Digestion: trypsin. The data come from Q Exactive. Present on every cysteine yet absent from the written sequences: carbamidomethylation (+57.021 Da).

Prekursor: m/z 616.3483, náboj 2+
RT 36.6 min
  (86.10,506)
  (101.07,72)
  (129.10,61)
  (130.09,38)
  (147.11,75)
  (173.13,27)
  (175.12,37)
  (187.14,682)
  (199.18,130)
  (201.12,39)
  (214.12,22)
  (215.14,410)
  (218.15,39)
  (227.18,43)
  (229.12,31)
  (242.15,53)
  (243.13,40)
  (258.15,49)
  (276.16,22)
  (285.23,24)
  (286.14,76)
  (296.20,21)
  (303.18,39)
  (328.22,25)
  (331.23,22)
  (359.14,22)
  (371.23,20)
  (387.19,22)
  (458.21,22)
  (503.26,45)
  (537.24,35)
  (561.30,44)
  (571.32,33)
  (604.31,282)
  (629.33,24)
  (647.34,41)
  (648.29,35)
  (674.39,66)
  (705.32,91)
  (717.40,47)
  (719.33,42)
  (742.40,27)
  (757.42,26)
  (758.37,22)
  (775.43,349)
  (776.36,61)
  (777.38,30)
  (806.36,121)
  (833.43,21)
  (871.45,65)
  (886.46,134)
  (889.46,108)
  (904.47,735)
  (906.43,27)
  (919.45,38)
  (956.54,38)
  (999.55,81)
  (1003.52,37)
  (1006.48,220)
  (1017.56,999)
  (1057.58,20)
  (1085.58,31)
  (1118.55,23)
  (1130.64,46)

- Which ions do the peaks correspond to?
  147.11: y1 +K | 276.16: y2 +E | 561.30: y4 +RE | 674.39: y5 +I | 775.43: y6 +T | 904.47: y7 +E | 1017.56: y8 +I | 1130.64: y9 +L | 215.14: b2 +TL | 328.22: b3 +I | 956.54: b8 | 1085.58: b9 +E | 129.10: y1-H2O | 130.09: y1-NH3 | 258.15: y2-H2O | 387.19: y3-H2O | 757.42: y6-H2O | 886.46: y7-H2O | 999.55: y8-H2O | 187.14: a2 | 243.13: int. IE | 86.10: imm. L/I

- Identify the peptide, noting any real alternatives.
  TLIETIREEK (99%)
Another precursor seems to contribute: IISLSASEEQR, 2+, precursor 616.83. Ions: 175.12: y1 | 227.18: b2 | 303.18: y2 | 648.29: y5 | 719.33: y6 | 806.36: y7 | 919.45: y8 | 1006.48: y9